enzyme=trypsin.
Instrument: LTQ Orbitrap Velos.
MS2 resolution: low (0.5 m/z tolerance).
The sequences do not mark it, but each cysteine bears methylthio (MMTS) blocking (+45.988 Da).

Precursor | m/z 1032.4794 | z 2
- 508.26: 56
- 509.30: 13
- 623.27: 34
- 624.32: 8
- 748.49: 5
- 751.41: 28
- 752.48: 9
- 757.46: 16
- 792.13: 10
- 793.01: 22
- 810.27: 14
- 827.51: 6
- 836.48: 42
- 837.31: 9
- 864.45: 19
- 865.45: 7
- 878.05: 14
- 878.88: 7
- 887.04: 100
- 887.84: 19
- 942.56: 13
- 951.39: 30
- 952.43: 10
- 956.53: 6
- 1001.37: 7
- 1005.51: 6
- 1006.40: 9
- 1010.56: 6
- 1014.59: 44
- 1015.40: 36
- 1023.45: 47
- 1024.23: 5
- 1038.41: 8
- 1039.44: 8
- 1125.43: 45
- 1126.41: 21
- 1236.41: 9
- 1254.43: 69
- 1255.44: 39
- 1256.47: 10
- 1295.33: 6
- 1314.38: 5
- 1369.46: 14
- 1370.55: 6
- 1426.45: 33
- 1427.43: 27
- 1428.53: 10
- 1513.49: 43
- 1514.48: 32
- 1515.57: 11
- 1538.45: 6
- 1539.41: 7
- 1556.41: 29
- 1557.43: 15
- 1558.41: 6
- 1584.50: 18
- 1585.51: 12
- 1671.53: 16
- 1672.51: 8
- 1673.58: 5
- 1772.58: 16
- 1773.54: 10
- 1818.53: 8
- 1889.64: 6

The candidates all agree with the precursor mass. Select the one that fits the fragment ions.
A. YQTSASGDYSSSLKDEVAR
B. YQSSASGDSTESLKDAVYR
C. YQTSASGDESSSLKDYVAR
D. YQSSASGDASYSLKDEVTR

C
The b and y ion matches total 15 for A, 10 for B, 22 for C and 5 for D.

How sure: confident
Peak assignments: [(508.26, "y4"), (509.30, "y4 isotope"), (623.27, "y5"), (624.32, "y5 isotope"), (751.41, "y6"), (752.48, "y6 isotope"), (757.46, "y14^2"), (792.13, "b8-18"), (793.01, "b8-17 or y15^2"), (810.27, "b8"), (836.48, "y16^2"), (864.45, "y7"), (865.45, "y7 isotope"), (887.04, "y17^2"), (951.39, "y8"), (952.43, "y8 isotope"), (1023.45, "p-18^2"), (1038.41, "y9"), (1125.43, "y10"), (1126.41, "y10 isotope"), (1236.41, "y11-18"), (1254.43, "y11"), (1255.44, "y11 isotope"), (1295.33, "b13-18"), (1369.46, "y12"), (1370.55, "y12 isotope"), (1426.45, "y13"), (1427.43, "y13 isotope"), (1513.49, "y14"), (1514.48, "y14 isotope"), (1538.45, "b15-18"), (1539.41, "b15-17"), (1556.41, "b15"), (1557.43, "b15 isotope"), (1584.50, "y15"), (1585.51, "y15 isotope"), (1671.53, "y16"), (1672.51, "y16 isotope"), (1772.58, "y17"), (1773.54, "y17 isotope"), (1818.53, "b17"), (1889.64, "b18")]